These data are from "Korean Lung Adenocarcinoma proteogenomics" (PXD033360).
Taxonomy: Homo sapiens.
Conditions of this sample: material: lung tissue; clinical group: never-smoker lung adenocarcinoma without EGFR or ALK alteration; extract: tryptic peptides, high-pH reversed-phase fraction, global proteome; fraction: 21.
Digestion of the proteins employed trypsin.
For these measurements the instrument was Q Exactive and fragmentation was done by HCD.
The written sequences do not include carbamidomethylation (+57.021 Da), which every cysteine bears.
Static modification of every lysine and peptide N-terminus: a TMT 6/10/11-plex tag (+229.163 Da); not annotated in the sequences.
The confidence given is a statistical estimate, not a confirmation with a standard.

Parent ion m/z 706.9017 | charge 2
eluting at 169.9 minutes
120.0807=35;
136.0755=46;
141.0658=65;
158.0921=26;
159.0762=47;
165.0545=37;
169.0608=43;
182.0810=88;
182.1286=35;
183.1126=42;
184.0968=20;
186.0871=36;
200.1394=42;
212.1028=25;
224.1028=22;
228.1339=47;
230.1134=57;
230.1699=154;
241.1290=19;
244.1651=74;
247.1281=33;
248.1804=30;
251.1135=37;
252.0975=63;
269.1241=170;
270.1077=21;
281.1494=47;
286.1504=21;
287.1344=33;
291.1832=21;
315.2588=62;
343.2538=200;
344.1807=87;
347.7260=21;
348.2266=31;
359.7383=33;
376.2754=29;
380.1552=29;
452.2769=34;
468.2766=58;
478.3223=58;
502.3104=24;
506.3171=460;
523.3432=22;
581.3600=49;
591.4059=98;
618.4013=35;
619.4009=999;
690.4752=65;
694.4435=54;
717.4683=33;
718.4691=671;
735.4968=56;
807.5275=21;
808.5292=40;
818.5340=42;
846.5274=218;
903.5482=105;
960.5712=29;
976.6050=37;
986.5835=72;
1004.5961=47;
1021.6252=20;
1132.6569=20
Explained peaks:
- y1 +Y, 182.0810
- y2 +V, 281.1494
- b1 +L, 343.2538
- b2 +Y, 506.3171
- b3 +L, 619.4009
- b4 +V, 718.4691
- b5 +Q, 846.5274
- b6 +G, 903.5482
- b7 +T, 1004.5961
- b8 +Q, 1132.6569
- b7-H2O, 986.5835
- a1, 315.2588
- a2, 478.3223
- a3, 591.4059
- a4, 690.4752
- a5, 818.5340
- a7, 976.6050
- GT-H2O internal, 141.0658
- QG-CO internal, 158.0921
- GT internal, 159.0762
- QG internal, 186.0871
- VQ-CO internal, 200.1394
- TQ-H2O internal, 212.1028
- VQ internal, 228.1339
- TQ internal, 230.1134
- QGT-H2O internal, 269.1241
- QGT internal, 287.1344
- immonium Y, 136.0755
- tag ion, 230.1699
Peptide: LYLVQGTQVY
Match probability: 0.99
Calculated mass: 1411.7914 Da
Precursor mass error: -1.8 ppm
Matched intensity: 76%
Cleavages seen: 9 of 9
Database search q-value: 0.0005
Precursor neutral mass: 1411.789 Da